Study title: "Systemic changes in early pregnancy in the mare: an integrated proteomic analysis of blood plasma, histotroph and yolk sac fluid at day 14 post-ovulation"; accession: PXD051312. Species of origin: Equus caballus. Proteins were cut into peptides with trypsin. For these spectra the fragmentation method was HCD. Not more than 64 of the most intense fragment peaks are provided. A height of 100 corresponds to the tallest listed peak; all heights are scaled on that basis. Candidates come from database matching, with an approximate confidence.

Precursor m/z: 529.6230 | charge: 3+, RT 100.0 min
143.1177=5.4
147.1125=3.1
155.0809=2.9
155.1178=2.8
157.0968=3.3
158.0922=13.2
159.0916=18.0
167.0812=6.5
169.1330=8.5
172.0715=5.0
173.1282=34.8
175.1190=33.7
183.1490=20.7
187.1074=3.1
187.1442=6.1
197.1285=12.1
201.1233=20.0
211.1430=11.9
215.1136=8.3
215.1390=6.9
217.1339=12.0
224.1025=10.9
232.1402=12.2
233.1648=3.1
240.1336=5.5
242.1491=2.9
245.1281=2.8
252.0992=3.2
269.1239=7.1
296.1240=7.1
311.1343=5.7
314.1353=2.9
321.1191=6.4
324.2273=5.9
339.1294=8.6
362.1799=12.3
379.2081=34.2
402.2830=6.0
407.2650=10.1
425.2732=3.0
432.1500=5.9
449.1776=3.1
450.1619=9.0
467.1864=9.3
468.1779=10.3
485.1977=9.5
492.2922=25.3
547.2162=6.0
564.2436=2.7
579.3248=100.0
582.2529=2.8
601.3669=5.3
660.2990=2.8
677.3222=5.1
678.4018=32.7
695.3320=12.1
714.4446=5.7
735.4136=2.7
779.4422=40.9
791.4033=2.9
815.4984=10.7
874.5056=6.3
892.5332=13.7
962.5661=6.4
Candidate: NGPSEPILTVSLFGR - confident
Mods: none
Intensity explained: 68%
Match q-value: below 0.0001
Protein match: Vanin 2 (VNN1, A0A5F5Q314)
Location: 468-482
Protein's organism: Equus caballus
Measured neutral mass: 1585.847 Da
Fragment matches:
143.1177=5.4 [none]
147.1125=3.1 [none]
155.0809=2.9 [internal-GP]
155.1178=2.8 [none]
157.0968=3.3 [none]
158.0922=13.2 [y1-NH3+]
159.0916=18.0 [none]
167.0812=6.5 [none]
169.1330=8.5 [none]
172.0715=5.0 [b2+]
173.1282=34.8 [internal-TV-CO]
175.1190=33.7 [y1+]
183.1490=20.7 [internal-PI-CO]
187.1074=3.1 [internal-VS]
187.1442=6.1 [internal-LT-CO]
197.1285=12.1 [internal-LT-H2O]
201.1233=20.0 [internal-TV]
211.1430=11.9 [internal-PI]
215.1136=8.3 [y2-NH3+]
215.1390=6.9 [internal-LT]
217.1339=12.0 [none]
224.1025=10.9 [none]
232.1402=12.2 [y2+]
233.1648=3.1 [none]
240.1336=5.5 [none]
242.1491=2.9 [none]
245.1281=2.8 [none]
252.0992=3.2 [b3-NH3+]
269.1239=7.1 [b3+]
296.1240=7.1 [internal-PSE-H2O]
311.1343=5.7 [none]
314.1353=2.9 [internal-PSE]
321.1191=6.4 [none]
324.2273=5.9 [internal-PIL]
339.1294=8.6 [b4-NH3+]
362.1799=12.3 [y3-NH3+]
379.2081=34.2 [y3+]
402.2830=6.0 [none]
407.2650=10.1 [none]
425.2732=3.0 [internal-PILT]
432.1500=5.9 [none]
449.1776=3.1 [none]
450.1619=9.0 [none]
467.1864=9.3 [b5-H2O+]
468.1779=10.3 [none]
485.1977=9.5 [b5+]
492.2922=25.3 [y4+]
547.2162=6.0 [none]
564.2436=2.7 [b6-H2O+]
579.3248=100.0 [y5+]
582.2529=2.8 [b6+]
601.3669=5.3 [none]
660.2990=2.8 [none]
677.3222=5.1 [b7-H2O+]
678.4018=32.7 [none]
695.3320=12.1 [b7+]
714.4446=5.7 [none]
735.4136=2.7 [none]
779.4422=40.9 [y7+]
791.4033=2.9 [none]
815.4984=10.7 [none]
874.5056=6.3 [y8-H2O+]
892.5332=13.7 [none]
962.5661=6.4 [none]